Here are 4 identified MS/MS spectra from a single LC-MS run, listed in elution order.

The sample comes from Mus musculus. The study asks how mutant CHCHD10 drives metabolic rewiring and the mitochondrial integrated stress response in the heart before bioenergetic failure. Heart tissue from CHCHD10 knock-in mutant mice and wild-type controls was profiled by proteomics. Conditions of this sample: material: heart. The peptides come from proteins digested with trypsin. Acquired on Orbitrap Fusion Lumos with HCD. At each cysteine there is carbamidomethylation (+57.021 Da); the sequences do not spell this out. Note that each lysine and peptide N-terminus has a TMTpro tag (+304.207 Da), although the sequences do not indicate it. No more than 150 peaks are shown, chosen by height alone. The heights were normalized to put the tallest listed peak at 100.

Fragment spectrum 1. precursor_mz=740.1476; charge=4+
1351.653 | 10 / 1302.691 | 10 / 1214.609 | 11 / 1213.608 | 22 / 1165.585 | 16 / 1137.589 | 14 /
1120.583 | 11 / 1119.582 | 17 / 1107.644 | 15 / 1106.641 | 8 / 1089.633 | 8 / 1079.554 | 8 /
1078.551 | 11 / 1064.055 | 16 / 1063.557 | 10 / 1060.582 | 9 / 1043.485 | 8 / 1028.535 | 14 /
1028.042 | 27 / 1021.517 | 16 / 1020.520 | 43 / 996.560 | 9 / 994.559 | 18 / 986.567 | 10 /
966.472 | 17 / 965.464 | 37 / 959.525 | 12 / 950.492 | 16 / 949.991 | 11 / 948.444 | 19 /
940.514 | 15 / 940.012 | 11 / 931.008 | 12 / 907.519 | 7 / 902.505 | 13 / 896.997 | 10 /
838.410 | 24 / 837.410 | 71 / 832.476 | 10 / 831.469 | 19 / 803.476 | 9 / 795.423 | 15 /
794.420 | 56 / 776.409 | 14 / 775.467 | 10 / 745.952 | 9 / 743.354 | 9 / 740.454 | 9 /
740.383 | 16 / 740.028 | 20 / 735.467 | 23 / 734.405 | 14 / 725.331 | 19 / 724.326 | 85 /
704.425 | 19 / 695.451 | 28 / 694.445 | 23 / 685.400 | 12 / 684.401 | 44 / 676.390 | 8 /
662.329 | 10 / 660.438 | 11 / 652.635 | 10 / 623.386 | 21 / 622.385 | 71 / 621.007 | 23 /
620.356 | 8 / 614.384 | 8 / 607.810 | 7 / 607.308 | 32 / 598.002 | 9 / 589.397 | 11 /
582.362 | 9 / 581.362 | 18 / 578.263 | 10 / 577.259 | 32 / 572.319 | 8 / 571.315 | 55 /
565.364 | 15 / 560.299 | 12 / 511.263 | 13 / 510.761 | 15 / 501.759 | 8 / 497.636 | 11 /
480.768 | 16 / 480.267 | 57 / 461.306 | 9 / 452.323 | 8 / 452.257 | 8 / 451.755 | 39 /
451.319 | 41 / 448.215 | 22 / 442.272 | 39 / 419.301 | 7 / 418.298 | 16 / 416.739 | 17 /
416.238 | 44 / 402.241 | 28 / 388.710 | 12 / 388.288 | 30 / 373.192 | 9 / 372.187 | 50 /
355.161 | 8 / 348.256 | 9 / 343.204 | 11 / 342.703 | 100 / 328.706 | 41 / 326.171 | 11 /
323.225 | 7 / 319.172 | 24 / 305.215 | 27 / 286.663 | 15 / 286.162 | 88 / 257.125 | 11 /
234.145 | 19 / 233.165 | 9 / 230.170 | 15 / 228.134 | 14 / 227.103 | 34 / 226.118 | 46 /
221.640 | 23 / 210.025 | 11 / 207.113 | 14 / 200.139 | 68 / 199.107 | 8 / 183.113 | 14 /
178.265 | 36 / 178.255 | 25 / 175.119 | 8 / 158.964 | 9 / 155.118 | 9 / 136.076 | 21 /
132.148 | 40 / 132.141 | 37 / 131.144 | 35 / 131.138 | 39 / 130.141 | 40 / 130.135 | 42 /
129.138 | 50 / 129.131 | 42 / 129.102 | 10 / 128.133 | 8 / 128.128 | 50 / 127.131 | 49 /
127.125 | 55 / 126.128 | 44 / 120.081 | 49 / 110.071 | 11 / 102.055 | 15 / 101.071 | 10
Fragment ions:
175.12	y1
319.17	y3
448.22	y4
577.26	y5
724.33	y6
837.41	y7
965.46	y8
1078.55	y9
1165.59	y10
1351.65	y12
949.99	y14^2
1028.04	y16^2
1063.56	y17^2
442.27	b1
221.64	b1^2
571.32	b2
286.16	b2^2
684.40	b3
342.70	b3^2
831.47	b4
416.24	b4^2
902.51	b5
451.76	b5^2
959.53	b6
480.27	b6^2
745.95	b8^2
497.64	b8^3
598.00	b11^3
940.01	b12^2
996.56	b13^2
1060.58	b14^2
948.44	y8-NH3
931.01	b12-H2O^2
803.48	a4
228.13	AGV internal
589.40	GVK internal
660.44	AGVK internal
704.43	GVKD internal
734.41	KDGE internal
101.07	immonium Q
102.06	immonium E
110.07	immonium H
120.08	immonium F
305.22	whole tag
126.13	reporter ion
127.13	reporter ion
127.13	reporter ion
128.13	reporter ion
128.13	reporter ion
129.13	reporter ion
129.14	reporter ion
130.14	reporter ion
130.14	reporter ion
131.14	reporter ion
131.14	reporter ion
132.14	reporter ion
132.15	reporter ion
286.66	b2^2 iso1
343.20	b3^2 iso1
416.74	b4^2 iso1
452.26	b5^2 iso1
480.77	b6^2 iso1
572.32	b2 iso1
578.26	y5 iso1
685.40	b3 iso1
725.33	y6 iso1
832.48	b4 iso1
838.41	y7 iso1
940.51	b12^2 iso1
950.49	y14^2 iso1
966.47	y8 iso1
1028.54	y16^2 iso1
1064.06	y17^2 iso1
1079.55	y9 iso1
What it could be:
* HELFAGVKDGESLQLFEEGSR at M+1 [0.99]
Protein: Phenylalanine--tRNA ligase, mitochondrial (Fars2, Q99M01); Stretches of unproven order: G10-E11, G19-S20

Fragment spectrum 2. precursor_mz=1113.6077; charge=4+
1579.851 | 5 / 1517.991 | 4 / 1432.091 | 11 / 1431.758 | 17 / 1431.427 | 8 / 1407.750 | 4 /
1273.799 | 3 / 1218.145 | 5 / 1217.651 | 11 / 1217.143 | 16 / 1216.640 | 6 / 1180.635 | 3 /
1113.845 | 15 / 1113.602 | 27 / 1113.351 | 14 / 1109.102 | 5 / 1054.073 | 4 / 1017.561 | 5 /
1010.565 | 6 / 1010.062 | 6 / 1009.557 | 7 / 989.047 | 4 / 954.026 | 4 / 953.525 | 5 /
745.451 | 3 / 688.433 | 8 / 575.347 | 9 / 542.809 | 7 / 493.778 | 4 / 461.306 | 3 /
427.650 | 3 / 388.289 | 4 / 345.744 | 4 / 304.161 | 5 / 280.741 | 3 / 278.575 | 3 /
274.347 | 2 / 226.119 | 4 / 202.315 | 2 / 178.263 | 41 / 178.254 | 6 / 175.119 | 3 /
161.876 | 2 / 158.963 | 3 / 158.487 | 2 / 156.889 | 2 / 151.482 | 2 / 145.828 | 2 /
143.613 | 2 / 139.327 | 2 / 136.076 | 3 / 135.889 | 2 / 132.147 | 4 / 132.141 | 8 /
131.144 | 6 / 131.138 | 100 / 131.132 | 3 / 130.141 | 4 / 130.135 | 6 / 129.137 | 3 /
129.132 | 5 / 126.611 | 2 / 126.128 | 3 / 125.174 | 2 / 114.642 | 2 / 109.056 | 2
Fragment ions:
175.12	y1
304.16	y2
542.81	y9^2
953.53	y17^2
989.05	y18^2
1216.64	y22^2
461.31	b2
575.35	b3
688.43	b4
745.45	b5
1017.56	b9
1180.64	b10
1009.56	b14^2
136.08	immonium Y
126.13	reporter ion
129.13	reporter ion
129.14	reporter ion
130.14	reporter ion
130.14	reporter ion
131.13	reporter ion
131.14	reporter ion
131.14	reporter ion
132.14	reporter ion
132.15	reporter ion
954.03	y17^2 iso1
1010.06	b14^2 iso1
1010.57	b14^2 iso2
1217.14	y22^2 iso1
1217.65	y22^2 iso2
1218.15	y22^2 iso3
What it could be:
* GVNIGGAGSYIYEKPQTEAPQVTGPIEVPVVRTEER at M+2 [0.90]
Protein: Cysteine-rich protein 2 (Crip2, Q9DCT8); Stretches of unproven order: G1-V2, G6-S9, I11-K14, P15-E18, P20-E27, V28-E34

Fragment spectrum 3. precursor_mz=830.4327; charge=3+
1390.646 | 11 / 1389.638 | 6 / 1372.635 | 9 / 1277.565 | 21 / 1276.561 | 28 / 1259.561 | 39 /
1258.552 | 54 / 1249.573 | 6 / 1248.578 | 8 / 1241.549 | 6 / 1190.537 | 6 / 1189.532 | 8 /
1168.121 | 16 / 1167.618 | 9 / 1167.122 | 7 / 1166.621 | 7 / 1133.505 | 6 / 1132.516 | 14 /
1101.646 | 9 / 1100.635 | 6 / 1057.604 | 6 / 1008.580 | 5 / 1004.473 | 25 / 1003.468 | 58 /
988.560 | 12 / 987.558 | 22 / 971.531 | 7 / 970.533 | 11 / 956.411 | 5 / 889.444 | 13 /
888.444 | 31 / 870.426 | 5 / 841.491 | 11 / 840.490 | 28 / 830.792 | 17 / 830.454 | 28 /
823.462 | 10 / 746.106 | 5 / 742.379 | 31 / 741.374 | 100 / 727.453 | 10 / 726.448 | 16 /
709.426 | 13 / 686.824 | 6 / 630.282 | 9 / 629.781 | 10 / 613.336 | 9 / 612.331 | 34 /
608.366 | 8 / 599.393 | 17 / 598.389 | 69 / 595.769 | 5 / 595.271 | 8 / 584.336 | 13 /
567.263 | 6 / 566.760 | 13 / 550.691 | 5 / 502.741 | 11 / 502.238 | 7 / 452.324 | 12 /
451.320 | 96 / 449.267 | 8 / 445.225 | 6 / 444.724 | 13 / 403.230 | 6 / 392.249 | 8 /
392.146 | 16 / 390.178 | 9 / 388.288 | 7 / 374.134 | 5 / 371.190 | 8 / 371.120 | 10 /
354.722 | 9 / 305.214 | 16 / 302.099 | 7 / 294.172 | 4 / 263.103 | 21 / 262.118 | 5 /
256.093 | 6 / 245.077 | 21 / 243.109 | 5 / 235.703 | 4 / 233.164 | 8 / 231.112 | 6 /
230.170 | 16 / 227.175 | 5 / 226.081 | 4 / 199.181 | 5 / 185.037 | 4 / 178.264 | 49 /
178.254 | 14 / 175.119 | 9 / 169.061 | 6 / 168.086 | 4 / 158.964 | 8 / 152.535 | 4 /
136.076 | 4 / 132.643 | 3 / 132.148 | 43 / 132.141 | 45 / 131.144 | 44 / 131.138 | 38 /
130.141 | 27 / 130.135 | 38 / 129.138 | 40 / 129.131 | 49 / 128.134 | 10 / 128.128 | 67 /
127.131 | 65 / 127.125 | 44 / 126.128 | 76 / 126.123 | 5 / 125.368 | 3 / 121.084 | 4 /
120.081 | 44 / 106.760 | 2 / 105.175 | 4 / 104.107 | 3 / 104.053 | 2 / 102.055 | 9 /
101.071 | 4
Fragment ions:
451.32	y1
598.39	y2
726.45	y3
840.49	y4
987.56	y5
1100.64	y6
392.25	b1
449.27	b2
612.33	b3
741.37	b4
888.44	b5
1003.47	b6
1132.52	b7
1189.53	b8
1276.56	b9
1389.64	b10
709.43	y3-NH3
823.46	y4-NH3
970.53	y5-NH3
870.43	b5-H2O
1258.55	b9-H2O
584.34	a3
1248.58	a9
199.18	II-CO internal
227.18	II internal
243.11	NQ internal
245.08	DE internal
262.12	FN internal
263.10	FD internal
302.10	DEG internal
374.13	EFD-H2O internal
390.18	FNQ internal
392.15	EFD internal
101.07	immonium Q
102.06	immonium E
120.08	immonium F
136.08	immonium Y
305.21	whole tag
126.12	reporter ion
126.13	reporter ion
127.13	reporter ion
127.13	reporter ion
128.13	reporter ion
128.13	reporter ion
129.13	reporter ion
129.14	reporter ion
130.14	reporter ion
130.14	reporter ion
131.14	reporter ion
131.14	reporter ion
132.14	reporter ion
132.15	reporter ion
121.08	immonium F iso1
452.32	y1 iso1
599.39	y2 iso1
613.34	b3 iso1
727.45	y3 iso1
742.38	b4 iso1
841.49	y4 iso1
889.44	b5 iso1
971.53	y5-NH3 iso1
988.56	y5 iso1
1004.47	b6 iso1
1190.54	b8 iso1
1249.57	a9 iso1
1259.56	b9-H2O iso1
1277.57	b9 iso1
What it could be:
* SGYEFDEGSIIFNQFK [0.99]
Precursor error: -0.3 ppm; Protein: ATP synthase F(1) complex subunit gamma, mitochondrial (Atp5f1c, Q91VR2); Stretches of unproven order: none

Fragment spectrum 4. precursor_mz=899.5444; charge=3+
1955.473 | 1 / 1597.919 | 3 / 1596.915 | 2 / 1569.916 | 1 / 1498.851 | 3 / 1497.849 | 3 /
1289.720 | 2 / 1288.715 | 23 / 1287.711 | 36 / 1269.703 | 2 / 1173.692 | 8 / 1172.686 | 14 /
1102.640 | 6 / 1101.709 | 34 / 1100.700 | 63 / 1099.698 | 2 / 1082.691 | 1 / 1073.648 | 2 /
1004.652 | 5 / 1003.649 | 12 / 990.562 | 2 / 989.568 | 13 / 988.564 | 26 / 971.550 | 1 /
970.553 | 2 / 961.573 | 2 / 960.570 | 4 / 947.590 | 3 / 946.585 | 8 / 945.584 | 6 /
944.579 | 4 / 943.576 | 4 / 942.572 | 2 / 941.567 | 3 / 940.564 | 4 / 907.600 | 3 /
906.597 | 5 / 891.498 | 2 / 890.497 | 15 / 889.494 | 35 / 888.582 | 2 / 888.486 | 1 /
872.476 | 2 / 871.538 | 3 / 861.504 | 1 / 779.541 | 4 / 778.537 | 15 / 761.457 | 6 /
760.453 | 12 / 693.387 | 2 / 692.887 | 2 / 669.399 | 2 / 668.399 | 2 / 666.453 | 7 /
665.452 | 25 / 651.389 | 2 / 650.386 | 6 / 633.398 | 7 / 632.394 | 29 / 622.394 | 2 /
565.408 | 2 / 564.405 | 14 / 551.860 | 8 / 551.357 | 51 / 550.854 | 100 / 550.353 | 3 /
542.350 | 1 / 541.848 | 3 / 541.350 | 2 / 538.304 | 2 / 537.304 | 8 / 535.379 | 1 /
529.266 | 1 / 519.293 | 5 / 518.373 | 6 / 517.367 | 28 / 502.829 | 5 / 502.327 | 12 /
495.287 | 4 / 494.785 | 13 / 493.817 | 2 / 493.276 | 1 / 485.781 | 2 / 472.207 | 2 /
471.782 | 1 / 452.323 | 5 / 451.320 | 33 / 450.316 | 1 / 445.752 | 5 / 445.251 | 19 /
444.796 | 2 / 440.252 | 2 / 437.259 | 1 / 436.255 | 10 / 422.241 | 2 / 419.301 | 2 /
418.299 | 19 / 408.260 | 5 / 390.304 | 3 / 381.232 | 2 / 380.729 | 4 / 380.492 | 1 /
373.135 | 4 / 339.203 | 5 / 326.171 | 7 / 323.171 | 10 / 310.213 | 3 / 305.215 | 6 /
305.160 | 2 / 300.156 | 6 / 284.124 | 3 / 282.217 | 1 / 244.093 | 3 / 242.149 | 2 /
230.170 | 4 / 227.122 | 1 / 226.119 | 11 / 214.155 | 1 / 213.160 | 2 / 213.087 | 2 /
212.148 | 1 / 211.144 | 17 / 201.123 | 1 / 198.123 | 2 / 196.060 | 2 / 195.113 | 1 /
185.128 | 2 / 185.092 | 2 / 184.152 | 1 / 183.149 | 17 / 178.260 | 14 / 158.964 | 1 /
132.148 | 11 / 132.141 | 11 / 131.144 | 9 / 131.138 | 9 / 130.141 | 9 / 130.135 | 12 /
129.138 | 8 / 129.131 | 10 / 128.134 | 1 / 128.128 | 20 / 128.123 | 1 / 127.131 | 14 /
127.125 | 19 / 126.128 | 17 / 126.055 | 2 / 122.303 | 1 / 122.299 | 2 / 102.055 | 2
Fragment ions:
451.32	y1
564.41	y2
665.45	y3
778.54	y4
906.60	y5
1003.65	y6
502.33	y6^2
1100.70	y7
550.85	y7^2
418.30	b1
517.37	b2
632.39	b3
760.45	b4
889.49	b5
988.56	b6
1172.69	b8
1287.71	b9
1497.85	b11
1596.92	b12
888.58	y5-H2O
444.80	y5-H2O^2
493.82	y6-NH3^2
1082.69	y7-H2O
541.85	y7-H2O^2
960.57	y15-NH3^2
872.48	b5-NH3
970.55	b6-H2O
1269.70	b9-H2O
390.30	a1
861.50	a5
183.15	PL-CO internal
185.09	DP-CO internal
185.13	LA internal
195.11	PP internal
198.12	PQ-CO internal
211.14	PL internal
213.09	DP internal
213.16	VL internal
214.16	QL-CO internal
226.12	PQ internal
242.15	QL internal
244.09	N[+0.9840]Q internal
284.12	ADP internal
300.16	LAD internal
310.21	PLV internal
323.17	PPQ internal
326.17	DPL internal
339.20	PQL internal
373.14	N[+0.9840]QE internal
422.24	VPPQ internal
436.26	PPQL internal
440.25	PQLT internal
472.21	VN[+0.9840]QE internal
537.30	PPQLT internal
650.39	PPQLTI internal
102.06	immonium E
305.22	whole tag
126.13	reporter ion
127.13	reporter ion
127.13	reporter ion
128.12	reporter ion
128.13	reporter ion
128.13	reporter ion
129.13	reporter ion
129.14	reporter ion
130.14	reporter ion
130.14	reporter ion
131.14	reporter ion
131.14	reporter ion
132.14	reporter ion
132.15	reporter ion
184.15	PL-CO internal iso1
212.15	PL internal iso1
227.12	PQ internal iso1
419.30	b1 iso1
437.26	PPQL internal iso1
452.32	y1 iso1
502.83	y6^2 iso1
518.37	b2 iso1
538.30	PPQLT internal iso1
542.35	y7-H2O^2 iso1
551.36	y7^2 iso1
551.86	y7^2 iso2
565.41	y2 iso1
633.40	b3 iso1
651.39	PPQLTI internal iso1
666.45	y3 iso1
761.46	b4 iso1
779.54	y4 iso1
890.50	b5 iso1
891.50	b5 iso2
907.60	y5 iso1
971.55	b6-H2O iso1
989.57	b6 iso1
1004.65	y6 iso1
1101.71	y7 iso1
1173.69	b8 iso1
1288.72	b9 iso1
1289.72	b9 iso2
1498.85	b11 iso1
1597.92	b12 iso1
What it could be:
* LVN[+0.9840]QEVLADPLVPPQLTIK [0.99]
Precursor error: +3.4 ppm; Protein: NADH-ubiquinone oxidoreductase 75 kDa subunit, mitochondrial (Ndufs1, Q91VD9); Stretches of unproven order: L7-A8, P10-L11